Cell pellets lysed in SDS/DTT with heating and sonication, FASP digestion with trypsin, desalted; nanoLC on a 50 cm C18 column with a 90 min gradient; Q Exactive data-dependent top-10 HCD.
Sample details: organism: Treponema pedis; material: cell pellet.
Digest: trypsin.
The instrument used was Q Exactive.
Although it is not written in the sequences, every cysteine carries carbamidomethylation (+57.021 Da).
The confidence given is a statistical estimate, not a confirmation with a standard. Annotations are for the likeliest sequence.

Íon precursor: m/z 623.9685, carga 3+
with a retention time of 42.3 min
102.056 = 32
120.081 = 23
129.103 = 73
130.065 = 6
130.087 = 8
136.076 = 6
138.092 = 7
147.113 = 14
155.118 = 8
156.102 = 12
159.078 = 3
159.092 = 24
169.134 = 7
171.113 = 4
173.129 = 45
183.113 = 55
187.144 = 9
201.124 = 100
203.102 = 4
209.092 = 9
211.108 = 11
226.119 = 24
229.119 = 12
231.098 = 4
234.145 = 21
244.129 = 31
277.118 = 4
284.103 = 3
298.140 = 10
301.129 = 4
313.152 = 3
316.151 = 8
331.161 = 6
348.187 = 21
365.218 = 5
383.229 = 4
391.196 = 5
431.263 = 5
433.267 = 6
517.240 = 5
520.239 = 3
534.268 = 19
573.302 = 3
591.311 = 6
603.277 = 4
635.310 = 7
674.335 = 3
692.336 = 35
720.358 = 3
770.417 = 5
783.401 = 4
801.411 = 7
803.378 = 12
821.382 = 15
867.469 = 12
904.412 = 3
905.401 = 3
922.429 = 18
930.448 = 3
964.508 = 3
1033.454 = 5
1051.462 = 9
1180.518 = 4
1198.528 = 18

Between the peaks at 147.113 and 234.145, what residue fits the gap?
Between the peaks lies a gap of 87.032, matching serine (S), for which the residue mass is 87.032.

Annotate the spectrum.
147.113 [y1], 234.145 [y2], 348.187 [y3], 534.268 [y4], 635.310 [y5], 692.336 [y6], 821.382 [y7], 922.429 [y8], 1051.462 [y9], 1198.528 [y10], 229.119 [b2], 316.151 [b3], 129.103 [y1-H2O], 130.087 [y1-NH3], 331.161 [y3-NH3], 517.240 [y4-NH3], 674.335 [y6-H2O], 803.378 [y7-H2O], 904.412 [y8-H2O], 905.401 [y8-NH3], 1033.454 [y9-H2O], 1180.518 [y10-H2O], 211.108 [b2-H2O], 298.140 [b3-H2O], 801.411 [b7-H2O], 930.448 [b8-H2O], 102.056 [a1], 201.124 [a2], 159.078 [int(GT)], 203.102 [int(ET-CO)], 231.098 [int(ET)], 244.129 [int(DK)], 277.118 [int(FE)], 301.129 [int(WN)], 391.196 [int(DKF)], 520.239 [int(DKFE)], 120.081 [imm(F)], 159.092 [imm(W)]

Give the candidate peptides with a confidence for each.
* EVSIDKFETEGTWNSK 0.99

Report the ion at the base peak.
At m/z 201.124 the ion is a2, which denotes the first 2 residues (EV), charge 1+, minus CO.

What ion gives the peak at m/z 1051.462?
That peak, m/z 1051.462, is y9: the last 9 residues (ETEGTWNSK), charge 1+.

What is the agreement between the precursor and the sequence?
Error +2.4 ppm vs. calculated m/z 623.9670.

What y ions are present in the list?
y1, y2, y3, y4, y5, y6, y7, y8, y9 and y10.